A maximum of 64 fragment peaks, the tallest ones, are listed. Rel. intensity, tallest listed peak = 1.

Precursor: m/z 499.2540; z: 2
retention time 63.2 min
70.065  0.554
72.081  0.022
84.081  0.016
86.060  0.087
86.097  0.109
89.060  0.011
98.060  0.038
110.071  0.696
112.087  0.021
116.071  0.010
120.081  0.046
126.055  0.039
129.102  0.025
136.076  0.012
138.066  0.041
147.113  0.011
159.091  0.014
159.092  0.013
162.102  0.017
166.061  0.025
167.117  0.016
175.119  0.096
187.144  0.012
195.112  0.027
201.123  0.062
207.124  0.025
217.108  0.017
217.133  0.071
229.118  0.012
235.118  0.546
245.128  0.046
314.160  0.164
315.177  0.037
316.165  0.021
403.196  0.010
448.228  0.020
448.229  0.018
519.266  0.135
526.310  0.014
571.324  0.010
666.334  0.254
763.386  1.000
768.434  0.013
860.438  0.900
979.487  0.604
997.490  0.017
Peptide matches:
1) HPPFASWR, probability 0.99
Chemical formula: C48H64N14O10; Calculated mass: 996.4930 Da; Precursor error: +0.5 ppm; Backbone bonds with an ion: 6 of 7; Organism: Escherichia coli
Assignments: imm P 70.07; imm H 110.07; imm R-NH3 112.09; imm F 120.08; imm W 159.09; internal-PP-CO 167.12; y1 175.12; internal-PP 195.11; a2 207.12; b2-H2O 217.11; internal-PF-CO 217.13; b2 235.12; internal-PF 245.13; b3-H2O 314.16; internal-PFA 316.17; b7-H2O 2+ 403.20; y3 448.23; y4 519.27; y5 666.33; y6 763.39; y7 860.44

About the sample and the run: The sample material stems from Homo sapiens. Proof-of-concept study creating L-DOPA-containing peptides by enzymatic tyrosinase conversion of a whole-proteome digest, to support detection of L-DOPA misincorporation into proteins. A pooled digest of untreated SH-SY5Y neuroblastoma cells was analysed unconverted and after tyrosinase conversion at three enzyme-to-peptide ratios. The enzyme used for digestion was trypsin. Spectrometer: Q Exactive.